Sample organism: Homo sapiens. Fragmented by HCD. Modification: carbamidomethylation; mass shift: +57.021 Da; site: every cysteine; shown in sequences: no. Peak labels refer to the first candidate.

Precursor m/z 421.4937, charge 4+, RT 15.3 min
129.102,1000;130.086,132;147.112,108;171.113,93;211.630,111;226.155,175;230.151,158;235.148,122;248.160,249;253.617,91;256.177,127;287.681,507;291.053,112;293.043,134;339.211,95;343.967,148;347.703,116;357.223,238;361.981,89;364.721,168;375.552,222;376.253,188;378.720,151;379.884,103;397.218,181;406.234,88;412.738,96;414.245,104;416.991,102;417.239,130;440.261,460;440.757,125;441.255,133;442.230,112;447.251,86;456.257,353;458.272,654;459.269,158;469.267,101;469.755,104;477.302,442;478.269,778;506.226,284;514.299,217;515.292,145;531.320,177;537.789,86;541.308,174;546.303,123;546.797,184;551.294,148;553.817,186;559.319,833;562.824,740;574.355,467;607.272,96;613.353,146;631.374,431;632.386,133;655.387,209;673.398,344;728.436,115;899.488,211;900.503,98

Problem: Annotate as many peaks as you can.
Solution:
m/z 147.112: y(1) +K
m/z 248.160: y(2) +T
m/z 376.253: y(3) +K
m/z 477.302: y(4) +T
m/z 574.355: y(5) +P
m/z 287.681: y(5)(2+)
m/z 631.374: y(6) +G
m/z 728.436: y(7) +P
m/z 364.721: y(7)(2+)
m/z 899.488: y(9) +NG
m/z 514.299: y(10)(2+) +K
m/z 562.824: y(11)(2+) +P
m/z 375.552: y(11)(3+)
m/z 613.353: y(12)(2+) +T
m/z 256.177: b(2) +RV
m/z 357.223: b(3) +T
m/z 458.272: b(4) +T
m/z 559.319: b(5) +T
m/z 478.269: b(9)(2+)
m/z 129.102: y(1)-H2O
m/z 130.086: y(1)-NH3
m/z 230.151: y(2)-H2O
m/z 553.817: y(11)-H2O(2+)
m/z 339.211: b(3)-H2O
m/z 440.261: b(4)-H2O
m/z 541.308: b(5)-H2O
m/z 440.757: b(8)-H2O(2+)
m/z 469.267: b(9)-H2O(2+)
m/z 469.755: b(9)-NH3(2+)
m/z 546.303: b(11)-H2O(2+)
m/z 546.797: b(11)-NH3(2+)
m/z 531.320: a(5)
m/z 416.991: p-H2O(4+)
m/z 417.239: p-NH3(4+)
m/z 226.155: int. PK
m/z 397.218: int. PKNG
m/z 551.294: int. PKNGPG
m/z 441.255: b(8)-H2O(2+) 13C

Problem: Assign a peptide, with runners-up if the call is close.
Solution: RVTTTPKNGPGPTKTK
ID confidence: 99%

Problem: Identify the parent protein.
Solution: Fibronectin (FN1, P02751), residues 1664 to 1679.

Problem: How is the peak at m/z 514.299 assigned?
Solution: m/z 514.299 is y(10)(2+): the last 10 residues (KNGPGPTKTK), charge 2+.

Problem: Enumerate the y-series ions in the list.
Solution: y1, y2, y3, y4, y5, y6, y7, y9, y10, y11 and y12.

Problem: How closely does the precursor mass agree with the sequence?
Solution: Error -1.1 ppm vs. calculated m/z 421.4942.